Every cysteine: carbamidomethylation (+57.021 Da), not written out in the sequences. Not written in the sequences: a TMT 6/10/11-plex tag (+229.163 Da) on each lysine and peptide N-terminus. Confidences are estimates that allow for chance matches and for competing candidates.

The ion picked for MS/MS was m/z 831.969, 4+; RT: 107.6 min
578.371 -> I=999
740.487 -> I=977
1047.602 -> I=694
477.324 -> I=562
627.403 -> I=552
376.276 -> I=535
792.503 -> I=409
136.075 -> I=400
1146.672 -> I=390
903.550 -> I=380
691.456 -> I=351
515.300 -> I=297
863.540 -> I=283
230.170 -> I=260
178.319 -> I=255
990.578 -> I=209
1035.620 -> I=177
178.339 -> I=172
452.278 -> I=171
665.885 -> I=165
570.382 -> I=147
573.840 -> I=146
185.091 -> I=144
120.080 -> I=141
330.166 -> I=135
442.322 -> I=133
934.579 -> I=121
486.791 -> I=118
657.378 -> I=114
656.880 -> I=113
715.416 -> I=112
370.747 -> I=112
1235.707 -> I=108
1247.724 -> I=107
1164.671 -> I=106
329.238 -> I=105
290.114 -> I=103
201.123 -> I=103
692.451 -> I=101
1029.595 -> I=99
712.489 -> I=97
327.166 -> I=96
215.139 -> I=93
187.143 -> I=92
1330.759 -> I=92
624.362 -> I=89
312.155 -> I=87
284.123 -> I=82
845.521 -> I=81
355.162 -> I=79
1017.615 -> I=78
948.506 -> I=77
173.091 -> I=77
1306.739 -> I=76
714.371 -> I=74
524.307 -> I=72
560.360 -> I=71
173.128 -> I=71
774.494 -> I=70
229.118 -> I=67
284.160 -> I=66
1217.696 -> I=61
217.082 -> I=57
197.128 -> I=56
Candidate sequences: {"VIQGLYSGVTTVELDTLAAETAATLTTK": 0.99}
Modified residues: only the fixed ones
Formula: C142[13C]8H252N32[15N]2O49
Monoisotopic mass: 3323.8481 Da
Share of listed intensity explained: 76%
Backbone bonds with an ion: 21 of 27
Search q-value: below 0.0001
Organism: Homo sapiens
Measured neutral mass: 3323.847 Da
Order not fixed by the main ion series: T11-L17
Fragment ions: 136.075 [imm Y] | 173.091 [internal-TA] | 173.128 [internal-VT-CO] | 187.143 [internal-TL-CO] | 197.128 [internal-TL-H2O] | 201.123 [internal-VT] | 215.139 [internal-TL] | 217.082 [internal-DT] | 229.118 [internal-VE] | 230.170 [whole tag] | 312.155 [internal-TVE-H2O] | 329.238 [b1] | 330.166 [internal-TVE] | 376.276 [y1] | 442.322 [b2] | 477.324 [y2] | 560.360 [y3-H2O] | 570.382 [b3] | 578.371 [y3] | 627.403 [b4] | 691.456 [y4] | 712.489 [a5] | 740.487 [b5] | 774.494 [y5-H2O] | 792.503 [y5] | 863.540 [y6] | 903.550 [b6] | 934.579 [y7] | 990.578 [b7] | 1017.615 [y8-H2O] | 1029.595 [b8-H2O] | 1035.620 [y8] | 1047.602 [b8] | 1146.672 [b9] | 1164.671 [y9] | 1217.696 [y10-H2O] | 1235.707 [y10] | 1247.724 [b10] | 1306.739 [y11] | 1330.759 [b11-H2O]

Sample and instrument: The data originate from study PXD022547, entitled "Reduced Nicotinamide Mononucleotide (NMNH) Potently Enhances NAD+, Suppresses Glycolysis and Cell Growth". The sample was obtained from Homo sapiens. Recorded for this sample: material: cultured cells. Proteolytic enzyme: trypsin. Instrument: Orbitrap Fusion Lumos; fragmentation: HCD.